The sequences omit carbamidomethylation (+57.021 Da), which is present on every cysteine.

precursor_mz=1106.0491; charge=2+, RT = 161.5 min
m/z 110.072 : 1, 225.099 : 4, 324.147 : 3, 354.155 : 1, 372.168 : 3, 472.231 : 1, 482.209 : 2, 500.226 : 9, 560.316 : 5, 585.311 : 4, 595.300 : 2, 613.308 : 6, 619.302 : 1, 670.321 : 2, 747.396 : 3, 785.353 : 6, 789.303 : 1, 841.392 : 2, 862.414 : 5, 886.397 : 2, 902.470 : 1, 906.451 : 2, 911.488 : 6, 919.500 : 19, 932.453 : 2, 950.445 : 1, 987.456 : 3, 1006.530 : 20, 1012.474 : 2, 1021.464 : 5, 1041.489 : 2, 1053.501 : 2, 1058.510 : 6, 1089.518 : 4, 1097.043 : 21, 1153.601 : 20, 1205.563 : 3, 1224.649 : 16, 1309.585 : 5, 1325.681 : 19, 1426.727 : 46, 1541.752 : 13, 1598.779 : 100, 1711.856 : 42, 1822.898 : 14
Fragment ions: 560.32 y6 | 919.50 y9 | 1006.53 y10 | 1153.60 y11 | 1224.65 y12 | 1325.68 y13 | 1426.73 y14 | 1541.75 y15 | 1598.78 y16 | 1711.86 y17 | 225.10 b2 | 372.17 b3 | 500.23 b4 | 613.31 b5 | 670.32 b6 | 785.35 b7 | 886.40 b8 | 987.46 b9 | 1058.51 b10 | 1205.56 b11 | 902.47 y9-NH3 | 1822.90 y18-NH3 | 354.16 b3-H2O | 482.21 b4-H2O | 595.30 b5-H2O | 472.23 a4 | 585.31 a5 | 1097.04 precursor-H2O++ | 110.07 immonium H
Proposed peptides:
1. HSFQIGDTTAFSPYVSGGIAR, high
Molecular formula: C99H147N27O31
Theoretical neutral mass: 2210.0756 Da
Precursor error: +3.6 ppm
Bonds covered: 12 of 20
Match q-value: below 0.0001

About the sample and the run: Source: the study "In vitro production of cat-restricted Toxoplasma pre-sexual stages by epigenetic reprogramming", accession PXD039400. Organisms in this study: Homo sapiens and Toxoplasma gondii RH. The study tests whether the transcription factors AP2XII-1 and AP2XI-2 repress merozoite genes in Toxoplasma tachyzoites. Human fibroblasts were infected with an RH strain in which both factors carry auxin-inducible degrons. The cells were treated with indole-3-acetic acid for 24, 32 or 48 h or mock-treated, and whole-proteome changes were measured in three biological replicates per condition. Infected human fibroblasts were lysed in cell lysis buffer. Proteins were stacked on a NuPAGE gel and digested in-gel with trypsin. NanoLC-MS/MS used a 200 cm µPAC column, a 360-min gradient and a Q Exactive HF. Experimental condition: strain: RH AP2XII-1 mAID / AP2XI-2 mAID; material: infected human foreskin fibroblast cells; genotype: AP2XII-1 and AP2XI-2 conditional double knockdown (auxin-inducible degron); treatment: indole-3-acetic acid (AP2 depletion); time: 48 h; medium: DMEM with 10% fetal bovine serum. Proteins were digested with trypsin. Note that the instrument was Q Exactive HF.